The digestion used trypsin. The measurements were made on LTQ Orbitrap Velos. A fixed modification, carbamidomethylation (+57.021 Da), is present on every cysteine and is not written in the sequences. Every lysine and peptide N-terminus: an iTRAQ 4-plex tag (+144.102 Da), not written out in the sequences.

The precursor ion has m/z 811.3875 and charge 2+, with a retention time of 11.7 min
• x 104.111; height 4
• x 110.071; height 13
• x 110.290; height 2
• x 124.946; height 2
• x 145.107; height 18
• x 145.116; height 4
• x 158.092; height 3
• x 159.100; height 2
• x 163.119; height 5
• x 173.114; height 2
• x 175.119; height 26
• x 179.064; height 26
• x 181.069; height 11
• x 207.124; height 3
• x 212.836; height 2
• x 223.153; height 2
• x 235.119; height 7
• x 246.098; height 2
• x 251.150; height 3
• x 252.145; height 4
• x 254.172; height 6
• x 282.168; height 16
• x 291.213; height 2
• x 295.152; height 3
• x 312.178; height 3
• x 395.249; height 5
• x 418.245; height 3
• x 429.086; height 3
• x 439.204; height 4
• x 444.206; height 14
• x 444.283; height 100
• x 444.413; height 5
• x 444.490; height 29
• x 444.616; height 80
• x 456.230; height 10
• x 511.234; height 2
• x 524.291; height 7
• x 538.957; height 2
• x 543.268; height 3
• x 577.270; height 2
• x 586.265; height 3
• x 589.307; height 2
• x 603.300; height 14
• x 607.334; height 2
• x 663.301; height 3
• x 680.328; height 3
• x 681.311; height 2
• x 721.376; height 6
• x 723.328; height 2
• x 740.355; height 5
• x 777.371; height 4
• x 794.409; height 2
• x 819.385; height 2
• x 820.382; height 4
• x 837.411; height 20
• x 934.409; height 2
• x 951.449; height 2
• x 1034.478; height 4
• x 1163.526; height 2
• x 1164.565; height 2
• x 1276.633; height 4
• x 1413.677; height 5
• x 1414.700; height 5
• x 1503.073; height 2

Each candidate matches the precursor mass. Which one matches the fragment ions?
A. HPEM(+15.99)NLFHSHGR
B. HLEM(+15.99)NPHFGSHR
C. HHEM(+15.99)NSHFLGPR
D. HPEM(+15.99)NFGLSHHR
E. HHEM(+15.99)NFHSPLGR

Chosen: B (HLEM(+15.99)NPHFGSHR). Matches (b and y ions) = 4 for A, 10 for B, 2 for C, 3 for D and 2 for E.

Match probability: 0.99
What each peak is:
175.119 → y1
837.411 → y7
145.107 → cleaved tag
282.168 → b1
603.300 → y5
110.071 → immonium H
456.230 → y4
524.291 → b3
254.172 → a1
721.376 → b5-64
740.355 → y6
395.249 → b2
820.382 → y7-17
439.204 → y4-17
1034.478 → y9-64
158.092 → y1-17
312.178 → y2
586.265 → y5-17
295.152 → y2-17
663.301 → int PHFGSH
1163.526 → y10-64
607.334 → b4-64
723.328 → y6-17
951.449 → y8